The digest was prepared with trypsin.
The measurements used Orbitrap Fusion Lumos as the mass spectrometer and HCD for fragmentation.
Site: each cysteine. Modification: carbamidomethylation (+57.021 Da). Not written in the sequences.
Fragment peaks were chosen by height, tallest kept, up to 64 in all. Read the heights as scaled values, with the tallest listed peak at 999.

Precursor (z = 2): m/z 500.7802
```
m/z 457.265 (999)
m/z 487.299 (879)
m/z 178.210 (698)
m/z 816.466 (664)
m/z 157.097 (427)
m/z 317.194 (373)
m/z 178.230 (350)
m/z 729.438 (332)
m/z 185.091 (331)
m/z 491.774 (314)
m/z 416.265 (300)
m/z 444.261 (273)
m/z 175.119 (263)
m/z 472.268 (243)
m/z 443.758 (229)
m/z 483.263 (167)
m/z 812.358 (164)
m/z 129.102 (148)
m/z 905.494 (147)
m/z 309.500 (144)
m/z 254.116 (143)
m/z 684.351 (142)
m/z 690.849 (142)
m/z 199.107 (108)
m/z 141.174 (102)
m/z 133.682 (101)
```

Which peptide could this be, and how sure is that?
{"SPSK[+114.0429]AVAAR": "99%"}

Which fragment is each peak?
a2 at 157.097; y1 at 175.119; b2 at 185.091; b3-H2O at 254.116; y3 at 317.194; y4 at 416.265; y8 2+ at 457.265; y5 at 487.299; precursor-H2O 2+ at 491.774; y6 at 729.438; y7 at 816.466

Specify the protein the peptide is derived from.
Protein transport protein Sec61 subunit beta (SEC61B, P60468), residues 17 to 25.

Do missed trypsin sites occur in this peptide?
No missed cleavages.

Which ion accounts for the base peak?
For m/z 457.265, the assignment is y8 2+: the last 8 residues (PSKAVAAR), charge 2+.